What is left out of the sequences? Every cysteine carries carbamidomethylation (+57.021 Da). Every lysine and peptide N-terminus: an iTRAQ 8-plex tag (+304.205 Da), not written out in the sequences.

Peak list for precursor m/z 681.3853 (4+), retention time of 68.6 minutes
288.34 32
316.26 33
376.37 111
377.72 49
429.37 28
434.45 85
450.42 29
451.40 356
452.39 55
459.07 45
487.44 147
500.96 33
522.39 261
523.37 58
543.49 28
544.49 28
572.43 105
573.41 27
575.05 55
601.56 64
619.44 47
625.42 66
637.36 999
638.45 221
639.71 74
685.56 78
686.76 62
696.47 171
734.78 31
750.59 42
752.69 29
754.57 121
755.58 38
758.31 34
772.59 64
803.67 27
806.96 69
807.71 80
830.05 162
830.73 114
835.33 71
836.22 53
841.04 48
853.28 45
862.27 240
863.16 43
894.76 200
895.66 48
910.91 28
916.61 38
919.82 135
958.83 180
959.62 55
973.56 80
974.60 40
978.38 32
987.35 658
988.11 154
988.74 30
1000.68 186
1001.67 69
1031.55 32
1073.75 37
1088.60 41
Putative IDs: {"APVLSIDPPVHEVEQGIDAK": "confident, 99%"}
Mods: only the fixed ones; Monoisotopic mass: 2721.5163 Da; Share of listed intensity explained: 69%; Bonds covered: 13 of 19; Neutral mass: 2721.512 Da
Matched peaks:
m/z 637.36: y3
m/z 987.35: b16++
m/z 451.40: y1
m/z 522.39: y2
m/z 862.27: y13++
m/z 638.45: y3 isotope
m/z 894.76: b14++
m/z 1000.68: b7
m/z 958.83: b15++
m/z 830.05: b13++
m/z 919.82: y14++
m/z 754.57: b5-H2O
m/z 376.37: b1
m/z 572.43: b3
m/z 434.45: y1-NH3 or b6-H2O++
m/z 807.71: y5
m/z 685.56: b4
m/z 1001.67: b7 isotope
m/z 772.59: b5
m/z 523.37: y2 isotope
m/z 452.39: y1 isotope
m/z 619.44: y3-H2O
m/z 750.59: y4
m/z 755.58: b5-H2O isotope
m/z 544.49: a3
m/z 573.41: b3 isotope

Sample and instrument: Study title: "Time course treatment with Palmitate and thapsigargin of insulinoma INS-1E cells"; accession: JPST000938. Material from Rattus rattus was analysed. Sample details: material: INS-1E insulinoma cells; strain: INS-1E. Digestion of the proteins employed trypsin. Setup: LTQ Orbitrap Velos, CID. Fragment masses are of low resolution, good to about 0.5 m/z.